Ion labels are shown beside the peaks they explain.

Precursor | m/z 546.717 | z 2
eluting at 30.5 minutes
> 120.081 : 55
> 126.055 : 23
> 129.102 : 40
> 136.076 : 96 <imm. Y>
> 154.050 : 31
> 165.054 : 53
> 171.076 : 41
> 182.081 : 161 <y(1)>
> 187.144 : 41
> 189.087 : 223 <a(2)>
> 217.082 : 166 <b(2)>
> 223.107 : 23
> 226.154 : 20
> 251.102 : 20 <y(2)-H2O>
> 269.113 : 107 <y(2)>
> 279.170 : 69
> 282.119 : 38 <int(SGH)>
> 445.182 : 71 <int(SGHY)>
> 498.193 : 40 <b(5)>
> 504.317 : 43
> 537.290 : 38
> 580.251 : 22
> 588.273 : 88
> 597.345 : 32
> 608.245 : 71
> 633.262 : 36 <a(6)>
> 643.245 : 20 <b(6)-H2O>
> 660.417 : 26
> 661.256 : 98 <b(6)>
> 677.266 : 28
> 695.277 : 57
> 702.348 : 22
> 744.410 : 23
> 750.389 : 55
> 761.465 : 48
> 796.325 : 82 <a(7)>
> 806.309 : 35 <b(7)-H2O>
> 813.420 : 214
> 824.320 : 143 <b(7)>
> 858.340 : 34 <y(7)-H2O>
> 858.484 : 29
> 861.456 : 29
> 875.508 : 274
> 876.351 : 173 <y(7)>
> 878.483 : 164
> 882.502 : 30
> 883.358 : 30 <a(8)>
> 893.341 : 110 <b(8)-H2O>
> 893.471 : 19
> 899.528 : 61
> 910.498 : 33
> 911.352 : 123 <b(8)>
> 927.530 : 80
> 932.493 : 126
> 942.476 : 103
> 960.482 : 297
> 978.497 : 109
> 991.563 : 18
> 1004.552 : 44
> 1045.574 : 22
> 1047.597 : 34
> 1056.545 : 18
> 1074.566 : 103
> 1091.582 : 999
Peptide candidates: {"SESGHYYSY": 0.99}
PTMs: none; Elemental formula: C49H61N11O18; Monoisotopic mass: 1091.4196 Da; Bond coverage: 5 of 8; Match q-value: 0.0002; Protein's organism: Homo sapiens; Precursor neutral mass: 1091.419 Da
Looks chimeric with: SENTRPKFL/2 at m/z 546.30, with y(2) 279.170, y(4) 504.317, b(5) 588.273, y(5) 660.417, y(6) 761.465, b(7) 813.420, y(7) 875.508, b(8) 960.482, y(8) 1004.552

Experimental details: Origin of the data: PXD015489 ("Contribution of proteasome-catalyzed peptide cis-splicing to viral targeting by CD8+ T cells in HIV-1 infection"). Taxonomy: Homo sapiens. The sample: strain: C8166; material: T cell line cells; treatment: HIV-1 IIIB infection; extract: HLA class I-bound peptides (W6/32 immunoprecipitation). Enzyme field: none; sample not digested. Acquisition instrument: Orbitrap Fusion Lumos.